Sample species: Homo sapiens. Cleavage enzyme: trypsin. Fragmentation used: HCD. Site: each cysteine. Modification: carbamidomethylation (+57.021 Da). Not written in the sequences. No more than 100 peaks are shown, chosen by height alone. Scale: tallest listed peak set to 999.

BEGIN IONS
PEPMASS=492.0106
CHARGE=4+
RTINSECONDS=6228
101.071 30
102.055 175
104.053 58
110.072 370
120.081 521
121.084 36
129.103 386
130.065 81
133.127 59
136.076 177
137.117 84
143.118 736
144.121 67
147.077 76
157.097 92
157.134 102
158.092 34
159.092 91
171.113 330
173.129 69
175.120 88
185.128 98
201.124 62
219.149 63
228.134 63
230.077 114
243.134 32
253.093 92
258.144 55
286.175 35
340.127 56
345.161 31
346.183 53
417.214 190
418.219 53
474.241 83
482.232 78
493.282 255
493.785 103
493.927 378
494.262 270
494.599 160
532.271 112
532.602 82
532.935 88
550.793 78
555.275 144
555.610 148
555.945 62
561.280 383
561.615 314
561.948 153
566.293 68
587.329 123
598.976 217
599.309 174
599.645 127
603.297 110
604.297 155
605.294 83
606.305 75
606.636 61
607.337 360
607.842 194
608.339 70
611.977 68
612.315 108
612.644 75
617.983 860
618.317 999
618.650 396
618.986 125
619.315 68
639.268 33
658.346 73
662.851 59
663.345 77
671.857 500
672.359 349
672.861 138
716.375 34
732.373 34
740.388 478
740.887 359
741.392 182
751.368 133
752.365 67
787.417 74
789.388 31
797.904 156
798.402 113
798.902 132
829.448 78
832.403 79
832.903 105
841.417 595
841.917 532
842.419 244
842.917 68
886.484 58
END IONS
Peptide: LGLSDHEIDRLELQNGR - near certain
Molecular formula: C82H137N27O29
Calculated mass: 1964.0076 Da
Mass error: +2.9 ppm
Intensity explained: 73%
Bond coverage: 14 of 16
From protein: Tumor necrosis factor receptor superfamily member 1A (TNFRSF1A, P19438)
Peak annotations: y16+++ iso1 (618.317), y16+++ (617.983), a2+ (143.118), y14++ (841.417), y14++ iso1 (841.917), y11++ (671.857), y12++ (740.388), y16+++ iso2 (618.650), y14+++ (561.280), y12+++ (493.927), immonium H (110.072), y10++ (607.337), y12++ iso1 (740.887), y11++ iso1 (672.359), b2+ (171.113), y14+++ iso1 (561.615), y12+++ iso1 (494.262), y14++ iso2 (842.419), y15+++ (598.976), y10++ iso1 (607.842), y12++ iso2 (741.392), immonium E (102.055), y15+++ iso1 (599.309), y12+++ iso2 (494.599), y13++ (797.904), y14+++ iso2 (561.948), y11++ iso2 (672.861), y13++ iso2 (798.902), y15+++ iso2 (599.645), y16+++ iso3 (618.986), y5+ (587.329), y13++ iso1 (798.402), y13+++ (532.271), y14-NH3++ (832.903), int(DH) (253.093), y13+++ iso2 (532.935), y1+ (175.120), y4+ (474.241), y13+++ iso1 (532.602), y14-H2O++ (832.403), y9++ (550.793), y7+ (829.448), y11-NH3++ (663.345), y10++ iso2 (608.339), int(LS-CO) (173.129), y14++ iso3 (842.917), a2+ iso1 (144.121), int(LS) (201.124), y11-H2O++ (662.851), int(SDH) (340.127), int(GLS) (258.144), y3+ (346.183), y6+ (716.375), y1-NH3+ (158.092), int(EI) (243.134), y13-NH3++ (789.388), immonium Q (101.071)